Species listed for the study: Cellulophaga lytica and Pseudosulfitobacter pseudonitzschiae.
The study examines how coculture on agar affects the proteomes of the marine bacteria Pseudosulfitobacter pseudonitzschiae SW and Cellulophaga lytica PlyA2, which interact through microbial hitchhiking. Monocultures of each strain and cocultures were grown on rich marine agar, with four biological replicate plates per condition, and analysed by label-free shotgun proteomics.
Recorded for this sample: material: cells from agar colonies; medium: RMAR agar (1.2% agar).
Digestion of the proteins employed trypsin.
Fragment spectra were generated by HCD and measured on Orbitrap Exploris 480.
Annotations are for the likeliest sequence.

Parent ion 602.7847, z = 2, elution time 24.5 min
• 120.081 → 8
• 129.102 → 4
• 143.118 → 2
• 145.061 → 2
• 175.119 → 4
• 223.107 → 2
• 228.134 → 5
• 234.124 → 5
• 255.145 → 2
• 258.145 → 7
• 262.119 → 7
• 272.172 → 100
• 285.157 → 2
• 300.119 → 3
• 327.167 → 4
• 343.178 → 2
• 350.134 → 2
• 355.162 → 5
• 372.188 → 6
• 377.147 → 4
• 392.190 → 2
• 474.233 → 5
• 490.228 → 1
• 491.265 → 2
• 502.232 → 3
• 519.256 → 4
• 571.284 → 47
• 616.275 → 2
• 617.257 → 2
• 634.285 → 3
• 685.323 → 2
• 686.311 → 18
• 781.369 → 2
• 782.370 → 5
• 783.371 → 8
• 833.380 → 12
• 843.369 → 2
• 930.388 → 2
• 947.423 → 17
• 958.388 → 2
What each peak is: y2 at 272.172; y5 at 571.284; y6 at 686.311; y8 at 947.423; y7 at 833.380; imm(F) at 120.081; b3 at 258.145; NF internal at 262.119; b4 at 372.188; IN internal at 228.134; NF-CO internal at 234.124; y4 at 474.233; b4-NH3 at 355.162; y1 at 175.119; NFD internal at 377.147; b5 at 519.256; DPS internal at 300.119; b6 at 634.285; b5-NH3 at 502.232; b6-NH3 at 617.257; y2-NH3 at 255.145; a5 at 491.265; y8-NH3 at 930.388; GIN internal at 285.157; b2 at 145.061; b6-H2O at 616.275; INFD internal at 490.228
Possible identities:
1. SGINFDPSDPR, 99%
Modified residues: none | Molecular formula: C51H77N15O19 | Precursor error: +2.3 ppm | Share of listed intensity explained: 88% | Bond coverage: 8 of 10 | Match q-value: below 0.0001 | Protein: Glu/Leu/Phe/Val dehydrogenase (Celly_2037, F0RDU8) | Location: 78-88 | Species: Cellulophaga lytica | Measured neutral mass: 1203.555 Da | Order not fixed by the main ion series: S1-G2, S8-D9